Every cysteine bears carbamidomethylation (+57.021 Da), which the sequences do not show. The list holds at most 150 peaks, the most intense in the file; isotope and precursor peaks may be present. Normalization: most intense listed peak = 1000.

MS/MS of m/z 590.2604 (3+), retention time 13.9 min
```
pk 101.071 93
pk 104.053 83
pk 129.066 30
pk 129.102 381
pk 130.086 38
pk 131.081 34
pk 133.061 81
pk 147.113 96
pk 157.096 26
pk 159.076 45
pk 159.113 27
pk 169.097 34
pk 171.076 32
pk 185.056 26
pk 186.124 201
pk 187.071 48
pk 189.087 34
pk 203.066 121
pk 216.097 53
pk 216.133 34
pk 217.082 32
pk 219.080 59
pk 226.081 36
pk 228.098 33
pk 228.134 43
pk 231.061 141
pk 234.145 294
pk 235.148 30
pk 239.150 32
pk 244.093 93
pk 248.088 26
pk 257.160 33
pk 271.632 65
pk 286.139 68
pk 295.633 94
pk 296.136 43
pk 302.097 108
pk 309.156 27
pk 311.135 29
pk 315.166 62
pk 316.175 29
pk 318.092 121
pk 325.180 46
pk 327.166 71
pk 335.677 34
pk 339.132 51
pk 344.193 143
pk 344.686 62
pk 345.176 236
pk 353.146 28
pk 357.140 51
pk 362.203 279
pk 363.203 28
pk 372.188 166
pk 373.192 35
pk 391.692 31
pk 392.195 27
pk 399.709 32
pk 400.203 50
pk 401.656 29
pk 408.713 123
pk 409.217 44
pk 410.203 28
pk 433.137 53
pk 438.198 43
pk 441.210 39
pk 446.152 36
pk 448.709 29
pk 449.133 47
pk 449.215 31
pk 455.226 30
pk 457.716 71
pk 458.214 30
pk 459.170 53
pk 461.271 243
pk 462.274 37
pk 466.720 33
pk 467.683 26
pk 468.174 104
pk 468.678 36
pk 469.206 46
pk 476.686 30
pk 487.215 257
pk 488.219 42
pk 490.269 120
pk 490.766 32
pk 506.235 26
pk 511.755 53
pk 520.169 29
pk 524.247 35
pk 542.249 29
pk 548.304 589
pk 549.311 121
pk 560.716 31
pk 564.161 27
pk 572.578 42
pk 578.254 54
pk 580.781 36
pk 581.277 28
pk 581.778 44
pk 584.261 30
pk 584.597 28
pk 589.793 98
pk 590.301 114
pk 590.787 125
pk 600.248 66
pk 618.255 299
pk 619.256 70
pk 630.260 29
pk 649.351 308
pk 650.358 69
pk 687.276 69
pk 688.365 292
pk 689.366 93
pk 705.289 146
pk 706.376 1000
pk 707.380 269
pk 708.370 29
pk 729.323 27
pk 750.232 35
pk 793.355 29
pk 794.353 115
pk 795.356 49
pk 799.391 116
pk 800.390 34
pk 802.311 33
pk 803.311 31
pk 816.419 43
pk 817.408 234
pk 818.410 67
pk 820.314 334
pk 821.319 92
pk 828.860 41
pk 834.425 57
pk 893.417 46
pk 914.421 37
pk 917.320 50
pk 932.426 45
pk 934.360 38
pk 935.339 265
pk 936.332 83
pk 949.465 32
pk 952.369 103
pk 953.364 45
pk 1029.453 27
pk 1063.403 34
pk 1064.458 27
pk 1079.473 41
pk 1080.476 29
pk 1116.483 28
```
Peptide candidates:
  GKADDMSDDQGTSVQSK (0.99)
Mods: none | Calculated monoisotopic mass: 1767.7581 Da | Error: +0.7 ppm | Share of listed intensity explained: 74% | Order taken from the database: G1-K2
Ions assigned: 706.376 y7+, 548.304 y5+, 129.102 y1-H2O+, 820.314 b8+, 649.351 y6+, 618.255 b6+, 234.145 y2+, 688.365 y7-H2O+, 362.203 y3+, 707.380 y7+ iso1, 935.339 b9+, 487.215 b5+, 461.271 y4+, 345.176 y3-NH3+, 817.408 y8-NH3+, 186.124 b2+, 372.188 b4+, 705.289 b7+, 344.193 y3-H2O+, 231.061 internal DD, 408.713 y8-H2O++, 318.092 internal SDD, 203.066 internal SD, 549.311 y5+ iso1, 302.097 internal ADD, 468.174 b9++, 147.113 y1+, 689.366 y7-H2O+ iso1, 244.093 internal DQ, 101.071 Imm-Q, 821.319 b8+ iso1, 104.053 Imm-M, 619.256 b6+ iso1, 650.358 y6+ iso1, 687.276 b7-H2O+, 818.410 y8-NH3+ iso1, 600.248 b6-H2O+, 315.166 internal KAD, 344.686 y7-H2O++, 219.080 internal MS, 834.425 y8+, 459.170 b9-H2O++, 216.097 internal QS, 433.137 internal ADDM, 187.071 internal AD, 449.133 internal DDMS, 469.206 b5-H2O+, 325.180 y6++, 159.076 internal GT, 932.426 y9-NH3+, 409.217 y8-H2O++ iso1, 228.134 internal VQ, 816.419 y8-H2O+, 488.219 b5+ iso1, 130.086 y1-NH3+, 462.274 y4+ iso1, 468.678 b9++ iso1, 446.152 internal SDDQ, 373.192 b4+ iso1, 189.087 internal TS, 216.133 y2-H2O+, 1063.403 b10+, 131.081 internal GT-CO, 169.097 b2-NH3+, 802.311 b8-H2O+, 466.720 y9-NH3++, 257.160 b3+, 171.076 internal TS-H2O, 949.465 y9+, 239.150 b3-H2O+, 560.716 b11++, 803.311 b8-H2O+ iso1, 235.148 y2+ iso1, 584.261 precursor-H2O+++, 401.656 b8-H2O++, 316.175 y6-H2O++, 584.597 precursor-H2O+++ iso1, 353.146 b7++, 363.203 y3+ iso1, 185.056 internal SD-H2O

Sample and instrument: The sample: run type: standard. Which fragmentation method? HCD. The peptides are synthetic standards.